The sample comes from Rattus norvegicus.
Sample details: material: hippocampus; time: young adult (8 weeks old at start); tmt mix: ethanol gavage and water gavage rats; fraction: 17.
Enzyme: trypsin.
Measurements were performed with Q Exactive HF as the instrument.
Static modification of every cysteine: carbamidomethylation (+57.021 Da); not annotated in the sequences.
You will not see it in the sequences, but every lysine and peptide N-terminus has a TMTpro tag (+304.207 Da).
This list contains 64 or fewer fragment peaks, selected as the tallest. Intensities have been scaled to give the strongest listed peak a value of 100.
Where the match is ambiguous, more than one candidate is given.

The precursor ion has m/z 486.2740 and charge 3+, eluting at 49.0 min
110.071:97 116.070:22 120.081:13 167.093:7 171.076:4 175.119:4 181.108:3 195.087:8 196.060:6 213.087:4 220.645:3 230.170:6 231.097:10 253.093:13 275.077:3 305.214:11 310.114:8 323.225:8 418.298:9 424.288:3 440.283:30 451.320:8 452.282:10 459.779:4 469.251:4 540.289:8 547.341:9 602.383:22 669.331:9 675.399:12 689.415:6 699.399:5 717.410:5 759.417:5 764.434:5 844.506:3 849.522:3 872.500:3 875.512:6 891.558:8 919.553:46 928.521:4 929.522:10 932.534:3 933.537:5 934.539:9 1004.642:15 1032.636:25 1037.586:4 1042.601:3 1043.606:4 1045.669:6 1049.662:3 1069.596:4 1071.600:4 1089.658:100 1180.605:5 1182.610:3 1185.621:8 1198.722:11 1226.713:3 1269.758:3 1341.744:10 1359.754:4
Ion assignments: 175.119 -> y1+ +R | 469.251 -> y5+ | 540.289 -> y6+ +A | 669.331 -> y7+ +E | 418.298 -> b1+ +I | 547.341 -> b2+ +E | 675.399 -> b3+ +Q | 305.214 -> tag ion
Sequence: IEQIEAGT[Dehydrated]PGR
Conf.: less likely
Observed mass: 1455.800 Da